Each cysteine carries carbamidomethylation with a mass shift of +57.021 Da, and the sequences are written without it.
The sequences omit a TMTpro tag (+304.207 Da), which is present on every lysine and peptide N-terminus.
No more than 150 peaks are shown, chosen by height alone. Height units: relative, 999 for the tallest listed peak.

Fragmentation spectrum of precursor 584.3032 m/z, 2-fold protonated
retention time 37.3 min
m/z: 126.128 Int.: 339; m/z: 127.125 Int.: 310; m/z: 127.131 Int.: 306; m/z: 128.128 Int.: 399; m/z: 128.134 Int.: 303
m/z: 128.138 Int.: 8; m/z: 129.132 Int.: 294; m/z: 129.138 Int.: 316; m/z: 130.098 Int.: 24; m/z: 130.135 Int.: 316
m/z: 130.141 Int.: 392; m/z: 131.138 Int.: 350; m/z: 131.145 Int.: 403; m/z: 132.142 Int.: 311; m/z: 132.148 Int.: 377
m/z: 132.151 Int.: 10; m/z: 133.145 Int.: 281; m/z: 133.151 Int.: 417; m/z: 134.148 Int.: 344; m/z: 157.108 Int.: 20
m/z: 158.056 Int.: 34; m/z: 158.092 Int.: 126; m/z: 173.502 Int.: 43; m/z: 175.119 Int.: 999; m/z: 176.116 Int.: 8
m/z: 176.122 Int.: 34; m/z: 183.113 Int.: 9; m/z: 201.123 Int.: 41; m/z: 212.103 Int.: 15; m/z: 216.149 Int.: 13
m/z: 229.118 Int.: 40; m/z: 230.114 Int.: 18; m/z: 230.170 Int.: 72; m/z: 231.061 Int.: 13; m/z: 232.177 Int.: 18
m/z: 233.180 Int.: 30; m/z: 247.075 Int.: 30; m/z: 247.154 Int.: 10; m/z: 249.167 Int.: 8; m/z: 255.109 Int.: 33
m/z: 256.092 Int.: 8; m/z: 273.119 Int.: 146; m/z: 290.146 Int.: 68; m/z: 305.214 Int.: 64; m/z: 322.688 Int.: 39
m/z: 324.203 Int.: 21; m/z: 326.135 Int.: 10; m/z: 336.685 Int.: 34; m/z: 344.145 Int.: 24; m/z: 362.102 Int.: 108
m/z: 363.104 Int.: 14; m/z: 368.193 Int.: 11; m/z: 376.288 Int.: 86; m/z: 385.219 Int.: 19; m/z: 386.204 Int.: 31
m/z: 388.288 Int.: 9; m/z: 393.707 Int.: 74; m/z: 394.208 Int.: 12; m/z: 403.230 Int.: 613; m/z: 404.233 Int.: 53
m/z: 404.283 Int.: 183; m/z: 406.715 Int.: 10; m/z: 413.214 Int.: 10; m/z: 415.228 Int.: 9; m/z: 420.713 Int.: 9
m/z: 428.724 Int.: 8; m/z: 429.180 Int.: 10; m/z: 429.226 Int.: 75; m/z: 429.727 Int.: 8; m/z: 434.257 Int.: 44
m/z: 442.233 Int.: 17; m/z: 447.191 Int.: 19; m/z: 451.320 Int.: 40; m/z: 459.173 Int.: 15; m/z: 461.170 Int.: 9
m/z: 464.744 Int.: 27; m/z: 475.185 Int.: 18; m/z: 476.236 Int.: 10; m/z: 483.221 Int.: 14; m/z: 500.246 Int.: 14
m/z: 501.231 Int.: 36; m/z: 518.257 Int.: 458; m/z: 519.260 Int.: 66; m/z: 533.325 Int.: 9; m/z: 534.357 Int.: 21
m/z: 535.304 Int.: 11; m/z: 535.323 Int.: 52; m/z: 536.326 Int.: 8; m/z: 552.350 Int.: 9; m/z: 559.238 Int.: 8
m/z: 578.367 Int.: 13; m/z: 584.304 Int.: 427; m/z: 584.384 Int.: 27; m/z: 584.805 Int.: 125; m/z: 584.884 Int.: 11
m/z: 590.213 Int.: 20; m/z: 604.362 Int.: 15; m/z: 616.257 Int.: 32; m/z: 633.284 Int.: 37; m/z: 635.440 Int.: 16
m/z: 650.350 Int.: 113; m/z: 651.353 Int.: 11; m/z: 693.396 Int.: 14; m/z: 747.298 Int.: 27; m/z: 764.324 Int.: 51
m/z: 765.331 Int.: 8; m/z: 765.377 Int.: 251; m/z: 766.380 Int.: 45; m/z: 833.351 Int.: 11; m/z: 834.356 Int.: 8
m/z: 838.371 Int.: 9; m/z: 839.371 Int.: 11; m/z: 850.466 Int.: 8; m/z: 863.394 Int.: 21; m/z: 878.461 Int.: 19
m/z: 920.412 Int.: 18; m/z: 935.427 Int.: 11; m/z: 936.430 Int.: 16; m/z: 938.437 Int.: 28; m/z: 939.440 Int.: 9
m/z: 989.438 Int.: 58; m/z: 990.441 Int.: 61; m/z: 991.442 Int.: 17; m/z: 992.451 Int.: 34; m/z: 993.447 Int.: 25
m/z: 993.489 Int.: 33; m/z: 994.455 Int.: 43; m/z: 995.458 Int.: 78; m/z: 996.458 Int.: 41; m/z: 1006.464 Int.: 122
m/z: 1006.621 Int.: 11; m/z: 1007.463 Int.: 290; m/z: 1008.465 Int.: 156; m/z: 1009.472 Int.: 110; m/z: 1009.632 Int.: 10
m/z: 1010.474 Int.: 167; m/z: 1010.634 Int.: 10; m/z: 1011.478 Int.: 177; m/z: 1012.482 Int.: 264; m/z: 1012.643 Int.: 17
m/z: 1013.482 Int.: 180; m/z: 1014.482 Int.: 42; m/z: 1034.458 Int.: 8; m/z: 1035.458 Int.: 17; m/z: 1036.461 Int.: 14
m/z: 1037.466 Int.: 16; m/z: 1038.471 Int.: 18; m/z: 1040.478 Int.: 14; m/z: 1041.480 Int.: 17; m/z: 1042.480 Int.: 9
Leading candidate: VMDDLDR (prob. 99%)
Modifications: only the fixed ones | Theoretical neutral mass: 1166.5926 Da | Intensity explained: 76% | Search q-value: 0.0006 | Precursor neutral mass: 1166.592 Da | Residues the ladder does not order: none
Fragment annotation:
- y1, 175.119
- y2, 290.146
- y3, 403.230
- y4, 518.257
- y5, 633.284
- y6, 764.324
- b1, 404.283
- b2, 535.323
- b3, 650.350
- b4, 765.377
- b5, 878.461
- b6, 993.489
- y1-H2O, 157.108
- y1-NH3, 158.092
- y2-NH3, 273.119
- y3-H2O, 385.219
- y3-NH3, 386.204
- y4-H2O, 500.246
- y4-NH3, 501.231
- y5-NH3, 616.257
- y6-NH3, 747.298
- a1, 376.288
- a5, 850.466
- p²⁺, 584.304
- int(DL-CO), 201.123
- int(DL), 229.118
- int(DD), 231.061
- int(MD), 247.075
- int(DDL), 344.145
- int(MDD), 362.102
- int(DDLD), 459.173
- int(MDDL), 475.185
- tag ion, 305.214
- tag reporter, 126.128
- tag reporter, 127.125
- tag reporter, 127.131
- tag reporter, 128.128
- tag reporter, 128.134
- tag reporter, 128.138
- tag reporter, 129.132
- tag reporter, 129.138
- tag reporter, 130.135
- tag reporter, 130.141
- tag reporter, 131.138
- tag reporter, 131.145
- tag reporter, 132.142
- tag reporter, 132.148
- tag reporter, 132.151
- tag reporter, 133.145
- tag reporter, 133.151
- tag reporter, 134.148
- y1 iso1, 176.122
- int(MDD) iso1, 363.104
- y3 iso1, 404.233
- y4 iso1, 519.260
- b2 iso1, 536.326
- p²⁺ iso1, 584.805
- b3 iso1, 651.353
- y6 iso1, 765.331
- b4 iso1, 766.380

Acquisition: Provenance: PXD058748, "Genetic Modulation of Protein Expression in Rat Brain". The sample under study is from Rattus norvegicus. Sample conditions: material: whole brain. Digestion: trypsin. Instrument and fragmentation method: Orbitrap Fusion, HCD.